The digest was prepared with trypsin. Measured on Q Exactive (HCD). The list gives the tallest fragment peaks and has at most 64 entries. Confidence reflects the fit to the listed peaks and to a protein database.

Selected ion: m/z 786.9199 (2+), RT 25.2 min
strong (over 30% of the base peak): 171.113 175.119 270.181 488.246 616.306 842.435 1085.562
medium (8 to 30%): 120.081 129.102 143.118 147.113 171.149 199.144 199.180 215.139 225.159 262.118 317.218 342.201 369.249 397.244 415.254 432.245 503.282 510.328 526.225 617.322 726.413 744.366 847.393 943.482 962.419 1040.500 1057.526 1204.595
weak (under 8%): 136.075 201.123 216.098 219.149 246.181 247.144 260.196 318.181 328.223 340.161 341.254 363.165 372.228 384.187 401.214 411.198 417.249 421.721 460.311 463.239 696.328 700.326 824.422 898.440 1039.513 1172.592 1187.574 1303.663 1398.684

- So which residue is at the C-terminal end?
  Lysine (K).

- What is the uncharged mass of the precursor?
  1571.825 Da [(m/z − 1.00728) × 2].

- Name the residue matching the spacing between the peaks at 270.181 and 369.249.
  Difference 99.068, in line with valine (V) (residue mass 99.068).

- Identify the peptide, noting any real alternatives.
  - GIVVFNTPGANAN[Deamidated]AVK (99%)

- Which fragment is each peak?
  120.081: imm. F
129.102: y1-H2O
143.118: a2
147.113: y1
171.113: b2
171.149: int(VV-CO)
199.144: int(VV)
216.098: int(NT)
219.149: int(VF-CO)
246.181: y2
247.144: int(VF)
262.118: int(FN)
270.181: b3
317.218: y3
340.161: int(PGAN)
341.254: a4
363.165: int(FNT)
369.249: b4
411.198: int(PGANA)
421.721: y9++
432.245: y4
463.239: y10-H2O++
503.282: y5
526.225: int(PGANAN[Deamidated])
617.322: y6
842.435: y9
943.482: y10
1039.513: y11-H2O
1040.500: y11-NH3
1057.526: y11
1187.574: y12-NH3
1204.595: y12
1303.663: y13

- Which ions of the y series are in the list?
  y1, y2, y3, y4, y5, y6, y9, y10, y11, y12 and y13.

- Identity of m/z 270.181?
  m/z 270.181, ion b3, the first 3 residues (GIV), charge 1+.